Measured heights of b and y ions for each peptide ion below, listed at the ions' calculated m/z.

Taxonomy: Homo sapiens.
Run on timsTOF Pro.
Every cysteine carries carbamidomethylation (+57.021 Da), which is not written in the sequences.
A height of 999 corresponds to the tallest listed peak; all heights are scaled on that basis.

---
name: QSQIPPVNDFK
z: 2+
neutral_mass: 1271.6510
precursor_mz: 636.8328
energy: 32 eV
MZ: [294.181, 344.156, 409.208, 457.241, 523.251, 554.293, 622.320, 719.372, 816.425, 929.509, 1057.568, 1126.553]
rel: [591, 639, 435, 632, 313, 204, 394, 999, 965, 550, 143, 292]
label: ["y2+", "b3+", "y3+", "b4+", "y4+", "b5+", "y5+", "y6+", "y7+", "y8+", "y9+", "b10+"]

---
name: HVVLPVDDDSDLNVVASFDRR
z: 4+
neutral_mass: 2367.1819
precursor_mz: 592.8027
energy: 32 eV
MZ: [237.135, 336.203, 425.730, 449.287, 475.264, 546.340, 588.828, 645.408, 646.341, 689.857, 747.371, 850.453, 862.398]
rel: [999, 306, 170, 423, 594, 329, 517, 306, 341, 417, 594, 141, 564]
label: ["b2+", "b3+", "y7++", "b4+", "y8++", "b5+", "y10++", "b6+", "y11++", "y12++", "y13++", "y7+", "y15++"]

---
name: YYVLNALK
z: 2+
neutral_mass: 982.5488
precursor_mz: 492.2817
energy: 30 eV
MZ: [260.197, 327.134, 331.234, 445.277, 558.361, 653.329, 657.429, 820.493]
rel: [409, 608, 450, 865, 999, 123, 339, 374]
label: ["y2+", "b2+", "y3+", "y4+", "y5+", "b5+", "y6+", "y7+"]

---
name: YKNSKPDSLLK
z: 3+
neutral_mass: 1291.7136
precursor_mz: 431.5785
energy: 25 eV
MZ: [292.166, 311.171, 336.700, 359.698, 406.208, 444.263, 460.313, 493.241, 501.285, 565.332, 575.340, 621.336, 672.393, 800.488, 887.520, 920.447, 1001.563, 1033.531]
rel: [384, 570, 468, 621, 512, 666, 692, 563, 980, 884, 397, 378, 659, 346, 487, 999, 346, 474]
label: ["b2+", "b5++", "y6++", "b6++", "b3+", "y8++", "y4+", "b4+", "y9++", "y10++", "y5+", "b5+", "y6+", "y7+", "y8+", "b8+", "y9+", "b9+"]

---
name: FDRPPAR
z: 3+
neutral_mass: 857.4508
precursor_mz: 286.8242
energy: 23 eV
MZ: [246.156, 298.685, 343.209, 356.198, 440.262]
rel: [310, 574, 522, 999, 344]
label: ["y2+", "y5++", "y3+", "y6++", "y4+"]